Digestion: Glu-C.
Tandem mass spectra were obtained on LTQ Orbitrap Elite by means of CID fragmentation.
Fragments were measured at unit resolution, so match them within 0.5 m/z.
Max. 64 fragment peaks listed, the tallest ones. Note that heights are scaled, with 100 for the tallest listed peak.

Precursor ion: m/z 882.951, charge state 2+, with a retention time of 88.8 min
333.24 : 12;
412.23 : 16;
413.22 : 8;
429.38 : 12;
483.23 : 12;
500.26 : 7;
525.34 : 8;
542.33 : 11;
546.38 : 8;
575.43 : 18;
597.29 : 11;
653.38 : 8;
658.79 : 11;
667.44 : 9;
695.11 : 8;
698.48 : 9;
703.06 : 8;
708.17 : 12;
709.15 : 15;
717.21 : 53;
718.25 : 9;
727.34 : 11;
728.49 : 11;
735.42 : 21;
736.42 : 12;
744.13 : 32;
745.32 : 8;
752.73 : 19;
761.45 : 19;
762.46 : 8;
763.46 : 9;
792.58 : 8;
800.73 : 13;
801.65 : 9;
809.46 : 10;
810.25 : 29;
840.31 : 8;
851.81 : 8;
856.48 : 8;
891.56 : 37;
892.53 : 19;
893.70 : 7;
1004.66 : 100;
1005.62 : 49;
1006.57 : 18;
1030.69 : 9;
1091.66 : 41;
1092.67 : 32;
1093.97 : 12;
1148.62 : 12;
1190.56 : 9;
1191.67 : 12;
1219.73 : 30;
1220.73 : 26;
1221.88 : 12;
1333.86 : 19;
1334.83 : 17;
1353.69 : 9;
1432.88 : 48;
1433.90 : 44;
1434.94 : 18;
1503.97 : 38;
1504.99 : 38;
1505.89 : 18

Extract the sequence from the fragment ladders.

The precursor's neutral mass is 1763.887 Da, given m/z 882.951 and charge 2+.

y series | from C-terminus | start H2O + H+ (19.018):
y ion 333.24: +314.22 = possibly K/Q + W
y ion 546.38: +213.14 = possibly G + R, or N + V
y ion 761.45: +215.07 = possibly K/Q + S, or N + T
y ion 1030.69: +269.24 = possibly L/I + R
y ion 1190.56: +159.87 = C(+57.02)
y ion 1353.69: +163.13 = Y
Difference between MH+ and the last y ion: 411.20 = a gap of unknown composition

b ladder from the N-terminus, baseline proton = 1.007:
b ion 412.23: +411.22 = a gap of unknown composition
b ion 575.43: +163.20 = Y
b ion 735.42: +159.99 = C(+57.02)
b ion 792.58: +57.16 = G
b ion 891.56: +98.98 = V
b ion 1004.66: +113.10 = L/I
b ion 1091.66: +87.00 = S
b ion 1148.62: +56.96 = G
b ion 1219.73: +71.11 = A
b ion 1333.86: +114.13 = N
b ion 1432.88: +99.02 = V
b ion 1503.97: +71.09 = A
Gap from the last b ion to MH+ - H2O: 242.91 = possibly D + K/Q, or E + N, or G + W, or R + S

That gives [411.22 Da]YC[Carbamidomethyl]GVLSGANVA[242.91 Da]; these steps do not settle the rest. Each L may be isoleucine.

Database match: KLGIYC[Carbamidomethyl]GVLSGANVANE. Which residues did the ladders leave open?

KLGI accounts for the 411.22 gap (calc. 411.285).
NE accounts for the 242.91 gap (calc. 243.086).
Total: 1763.888 Da calculated, 1763.887 Da from the precursor.

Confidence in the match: 0.99
Peak labels:
| m/z | ion |
|---|---|
| 333.24 | y3 |
| 546.38 | y5 |
| 761.45 | y8 |
| 1030.69 | y11 |
| 1190.56 | y12 |
| 1353.69 | y13 |
| 412.23 | b4 |
| 575.43 | b5 |
| 735.42 | b6 |
| 792.58 | b7 |
| 891.56 | b8 |
| 1004.66 | b9 |
| 1091.66 | b10 |
| 1148.62 | b11 |
| 1219.73 | b12 |
| 1333.86 | b13 |
| 667.44 | b13++ |
| 1432.88 | b14 |
| 717.21 | b14++ |
| 1503.97 | b15 |
| 809.46 | b16++ |
| 856.48 | y9-H2O |
| 736.42 | b6 iso1 |
| 762.46 | y8 iso1 |
| 892.53 | b8 iso1 |
| 1005.62 | b9 iso1 |
| 1092.67 | b10 iso1 |
| 1220.73 | b12 iso1 |
| 1334.83 | b13 iso1 |
| 1433.90 | b14 iso1 |
| 1504.99 | b15 iso1 |